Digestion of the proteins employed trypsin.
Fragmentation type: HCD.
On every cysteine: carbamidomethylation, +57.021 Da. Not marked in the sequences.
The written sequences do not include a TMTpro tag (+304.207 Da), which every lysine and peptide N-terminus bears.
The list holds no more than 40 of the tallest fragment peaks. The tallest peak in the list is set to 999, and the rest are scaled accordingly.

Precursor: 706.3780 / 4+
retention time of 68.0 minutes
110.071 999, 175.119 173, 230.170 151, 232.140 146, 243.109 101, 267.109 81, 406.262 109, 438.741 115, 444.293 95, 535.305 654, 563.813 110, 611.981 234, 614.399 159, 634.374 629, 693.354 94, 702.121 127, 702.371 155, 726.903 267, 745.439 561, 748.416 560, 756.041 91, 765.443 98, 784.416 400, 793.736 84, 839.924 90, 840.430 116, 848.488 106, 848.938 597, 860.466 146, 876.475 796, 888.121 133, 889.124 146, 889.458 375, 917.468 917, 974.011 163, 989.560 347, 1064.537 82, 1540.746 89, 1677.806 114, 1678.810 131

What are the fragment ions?
110.07 → imm. H
175.12 → y1
232.14 → y2
243.11 → internal-NQ
267.11 → internal-HE
406.26 → b1
444.29 → y4
535.31 → b2
563.81 → b7++
611.98 → y13+++
614.40 → y6
634.37 → b3
693.35 → b12+++
702.12 → prec-NH3++++
702.37 → prec-NH3++++ isotope
726.90 → y10++
745.44 → y7
748.42 → b4
756.04 → b14+++
784.42 → y11++
793.74 → b15+++
840.43 → y12-NH3++
848.94 → y12++
860.47 → y8
876.48 → b5
917.47 → y13++
974.01 → y14++
989.56 → b6

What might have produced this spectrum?
TEVNQIHEDCKDMGLLVGR (confidence 99%)

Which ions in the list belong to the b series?
b1, b2, b3, b4, b5, b6, b7, b12, b14 and b15.

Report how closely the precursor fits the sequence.
The expected m/z is 706.3751, making the error +4.1 ppm.